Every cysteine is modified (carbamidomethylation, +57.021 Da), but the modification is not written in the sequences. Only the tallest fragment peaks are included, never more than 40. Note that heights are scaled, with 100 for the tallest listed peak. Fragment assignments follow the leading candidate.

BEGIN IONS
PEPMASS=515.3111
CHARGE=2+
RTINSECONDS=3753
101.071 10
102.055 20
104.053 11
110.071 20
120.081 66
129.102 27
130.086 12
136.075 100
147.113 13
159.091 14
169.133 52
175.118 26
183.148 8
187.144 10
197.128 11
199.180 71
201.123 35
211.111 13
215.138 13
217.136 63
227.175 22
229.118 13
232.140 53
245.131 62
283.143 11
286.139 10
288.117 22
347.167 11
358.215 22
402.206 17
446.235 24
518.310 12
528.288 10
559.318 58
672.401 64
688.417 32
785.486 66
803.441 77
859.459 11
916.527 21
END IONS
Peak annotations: 175.118 y1+, 232.140 y2+, 347.167 y3+, 446.235 y4+, 559.318 y5+, 672.401 y6+, 785.486 y7+, 916.527 y8+, 245.131 b2+, 358.215 b3+, 217.136 a2+, 104.053 imm M
Ranked matches:
1. LMILLVDGR 0.99
Formula: C46H84N12O12S; Calculated mass: 1028.6052 Da; Error: +2.3 ppm; Backbone bonds with an ion: 8 of 8; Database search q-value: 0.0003; Protein: Uncharacterized protein LOC116307005 (LOC116307005, A0A6P8J4T9); Protein positions: 5695-5703; Order not shown by the fragments: none

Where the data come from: Sample organism: Actinia fragacea. Conditions of this sample: material: nematocysts; extract: SDT buffer protein extract, trypsin digest. Digestion protease: trypsin. Run on Q Exactive HF.